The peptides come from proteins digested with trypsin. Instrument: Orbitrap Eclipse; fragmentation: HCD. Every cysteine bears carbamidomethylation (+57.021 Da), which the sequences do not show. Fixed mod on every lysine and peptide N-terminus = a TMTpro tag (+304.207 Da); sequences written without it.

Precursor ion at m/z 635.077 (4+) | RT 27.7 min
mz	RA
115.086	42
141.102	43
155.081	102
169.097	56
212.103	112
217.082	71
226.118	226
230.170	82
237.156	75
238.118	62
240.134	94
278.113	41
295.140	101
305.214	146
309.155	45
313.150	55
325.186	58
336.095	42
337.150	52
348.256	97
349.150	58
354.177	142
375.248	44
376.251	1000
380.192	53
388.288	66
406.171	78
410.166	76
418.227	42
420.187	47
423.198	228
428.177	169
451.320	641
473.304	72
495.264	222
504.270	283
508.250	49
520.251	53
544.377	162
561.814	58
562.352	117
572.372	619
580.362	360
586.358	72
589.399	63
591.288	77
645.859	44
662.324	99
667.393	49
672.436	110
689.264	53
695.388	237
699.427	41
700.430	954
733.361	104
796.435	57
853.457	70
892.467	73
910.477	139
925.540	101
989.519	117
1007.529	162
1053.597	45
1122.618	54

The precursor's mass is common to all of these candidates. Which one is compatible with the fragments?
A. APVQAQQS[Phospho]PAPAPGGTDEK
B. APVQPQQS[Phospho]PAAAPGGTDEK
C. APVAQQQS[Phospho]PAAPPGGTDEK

B

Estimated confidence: 0.99
Annotation: 141.102: internal PA-CO | 155.081: internal PG | 169.097: internal PA | 212.103: internal PGG | 217.082: internal TD | 226.118: internal QP | 240.134: internal PAA | 305.214: cleaved tag | 313.150: internal PGGT | 325.186: internal PVQ | 336.095: internal S[Phospho]PA | 348.256: a1 | 354.177: internal QPQ | 376.251: b1 | 418.227: y5-H2O++ | 428.177: internal PGGTD | 451.320: y1 | 473.304: b2 | 495.264: y7-H2O++ | 504.270: y7++ | 544.377: a3 | 562.352: y2-H2O | 572.372: b3 | 580.362: y2 | 672.436: a4 | 689.264: internal PQQS[Phospho]PA | 695.388: y3 | 700.430: b4 | 796.435: y4 | 853.457: y5 | 892.467: y6-H2O | 910.477: y6 | 925.540: b6 | 989.519: y7-H2O | 1007.529: y7 | 1053.597: b7 | 1122.618: b8-H3PO4